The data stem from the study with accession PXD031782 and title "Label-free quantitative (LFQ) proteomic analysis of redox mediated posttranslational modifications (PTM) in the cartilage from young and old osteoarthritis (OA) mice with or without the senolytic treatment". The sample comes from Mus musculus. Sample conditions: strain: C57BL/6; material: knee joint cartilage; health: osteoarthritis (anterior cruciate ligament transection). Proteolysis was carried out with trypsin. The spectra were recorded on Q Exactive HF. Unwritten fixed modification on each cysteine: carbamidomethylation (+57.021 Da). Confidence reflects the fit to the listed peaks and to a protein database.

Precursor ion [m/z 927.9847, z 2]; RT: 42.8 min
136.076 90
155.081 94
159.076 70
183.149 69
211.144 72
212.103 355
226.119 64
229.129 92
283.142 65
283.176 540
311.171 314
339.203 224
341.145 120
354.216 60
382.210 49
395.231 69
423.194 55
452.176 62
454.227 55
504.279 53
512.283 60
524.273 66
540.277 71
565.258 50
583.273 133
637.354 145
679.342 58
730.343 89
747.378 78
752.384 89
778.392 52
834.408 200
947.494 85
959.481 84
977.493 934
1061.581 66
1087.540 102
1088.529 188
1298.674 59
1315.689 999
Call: SAAPGGVPLQPQDLEFTK (0.90)
Modified residues: none
Calculated mass: 1853.9523 Da
Error: +1.4 ppm
Matched intensity: 76%
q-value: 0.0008
Protein's organism: Mus musculus
Observed mass: 1853.955 Da
Termini: one end was not made by the enzyme
Stretches of unproven order: S1-A2, A3-V7, P8-Q10, P11-Q12, F16-K18
Matched peaks: 1315.689: y11; 977.493: y8; 212.103: b3-H2O; 311.171: PGGV internal; 339.203: PLQ internal; 1088.529: y9-NH3; 637.354: y5; 583.273: PQDLE internal; 341.145: PQD internal; 1087.540: y9-H2O; 155.081: PG internal; 752.384: y6; 730.343: PQDLEF internal; 959.481: y8-H2O; 211.144: PL internal; 540.277: b7; 159.076: b2; 395.231: y3; 183.149: PL-CO internal; 524.273: y4; 283.142: APGG internal; 226.119: QP internal; 512.283: a7; 1298.674: y11-NH3; 679.342: PLQPQD internal; 454.227: PQDL internal; 423.194: b6-H2O